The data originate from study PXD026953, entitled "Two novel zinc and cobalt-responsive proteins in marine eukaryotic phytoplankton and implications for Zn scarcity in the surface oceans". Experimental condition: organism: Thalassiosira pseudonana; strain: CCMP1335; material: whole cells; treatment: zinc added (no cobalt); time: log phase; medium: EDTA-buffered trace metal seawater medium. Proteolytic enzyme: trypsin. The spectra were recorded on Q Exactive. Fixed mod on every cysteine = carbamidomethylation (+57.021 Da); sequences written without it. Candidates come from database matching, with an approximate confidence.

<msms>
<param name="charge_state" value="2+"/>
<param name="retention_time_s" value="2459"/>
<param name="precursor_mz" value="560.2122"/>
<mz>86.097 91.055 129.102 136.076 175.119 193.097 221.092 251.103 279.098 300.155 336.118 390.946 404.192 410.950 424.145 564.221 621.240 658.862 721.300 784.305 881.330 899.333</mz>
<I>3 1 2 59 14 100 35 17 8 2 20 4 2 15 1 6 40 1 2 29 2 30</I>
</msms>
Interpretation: GYDYGCNDR
Match confidence: high, 99%
Formula: C45H62N14O18S | Calculated mass: 1118.4087 Da | Precursor error: +1.0 ppm | Matched intensity: 92% | Backbone bonds with an ion: 6 of 8 | Protein match: WSC domain-containing protein (THAPSDRAFT_23684, B8C6H5) | Residues: 103-111 | Neutral mass: 1118.410 Da | Order taken from the database: G1-Y2, N7-D8
Fragment matches:
| m/z | ion |
|---|---|
| 193.097 | a_2 |
| 136.076 | imm. Y |
| 621.240 | y_5 |
| 221.092 | b_2 |
| 899.333 | y_7 |
| 784.305 | y_6 |
| 336.118 | b_3 |
| 251.103 | internal-YD-CO |
| 175.119 | y_1 |
| 279.098 | internal-YD |
| 564.221 | y_4 |
| 881.330 | y_7-H2O |
| 404.192 | y_3 |